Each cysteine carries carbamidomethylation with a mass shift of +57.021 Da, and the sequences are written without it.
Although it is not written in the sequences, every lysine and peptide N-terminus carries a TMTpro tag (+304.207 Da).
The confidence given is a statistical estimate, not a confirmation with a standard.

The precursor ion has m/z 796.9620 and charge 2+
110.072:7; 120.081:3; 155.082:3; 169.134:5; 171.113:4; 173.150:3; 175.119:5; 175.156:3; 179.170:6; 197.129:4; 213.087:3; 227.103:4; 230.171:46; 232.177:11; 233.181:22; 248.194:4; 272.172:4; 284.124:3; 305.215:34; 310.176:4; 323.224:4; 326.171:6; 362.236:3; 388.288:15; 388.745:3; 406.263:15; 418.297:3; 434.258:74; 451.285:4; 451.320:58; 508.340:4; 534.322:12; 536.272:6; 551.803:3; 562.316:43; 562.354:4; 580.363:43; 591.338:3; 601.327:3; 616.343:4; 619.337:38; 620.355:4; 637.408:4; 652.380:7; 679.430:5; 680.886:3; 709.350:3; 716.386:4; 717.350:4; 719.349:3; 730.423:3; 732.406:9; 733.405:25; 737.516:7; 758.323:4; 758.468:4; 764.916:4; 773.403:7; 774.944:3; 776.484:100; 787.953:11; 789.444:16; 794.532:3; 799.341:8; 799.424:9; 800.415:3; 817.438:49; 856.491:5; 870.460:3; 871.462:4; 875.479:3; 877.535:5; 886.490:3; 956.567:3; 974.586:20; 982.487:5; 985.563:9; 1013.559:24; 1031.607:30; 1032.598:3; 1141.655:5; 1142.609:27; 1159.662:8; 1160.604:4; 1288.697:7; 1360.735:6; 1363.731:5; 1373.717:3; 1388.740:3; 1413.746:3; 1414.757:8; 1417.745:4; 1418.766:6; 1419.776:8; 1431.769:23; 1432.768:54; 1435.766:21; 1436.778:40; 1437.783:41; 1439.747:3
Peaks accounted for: 155.082 [GP internal], 169.134 [PV-CO internal], 197.129 [PV internal], 305.215 [cleaved tag], 326.171 [PVE internal], 388.745 [y4++], 406.263 [a1], 434.258 [b1], 451.320 [y1], 534.322 [a2], 562.316 [b2], 562.354 [y2-H2O], 580.363 [y2], 591.338 [a3], 601.327 [b3-H2O], 619.337 [b3], 679.430 [y3], 716.386 [b4], 758.468 [y4-H2O], 776.484 [y4], 787.953 [precursor-H2O++], 789.444 [a5], 799.424 [b5-H2O], 800.415 [b5-NH3], 817.438 [b5], 877.535 [y5], 956.567 [y6-H2O], 974.586 [y6], 985.563 [a7], 1013.559 [b7], 1031.607 [y7], 1141.655 [y8-H2O], 1142.609 [b8], 1159.662 [y8]
Candidate: EQGPTPVEK, probability 99%
PTMs: only the fixed ones
Elemental formula: C58[13C]14H119N13[15N]4O22
Mass error: +1.7 ppm
Share of listed intensity explained: 55%
Backbone bonds with an ion: 8 of 8
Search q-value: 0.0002
Source protein: Chromodomain-helicase-DNA-binding protein 6 (CHD6, Q8TD26)
Protein positions: 187-195
Measured neutral mass: 1591.909 Da

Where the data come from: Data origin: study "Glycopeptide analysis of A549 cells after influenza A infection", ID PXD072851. Digestion of the proteins employed trypsin. The data were collected using HCD fragmentation.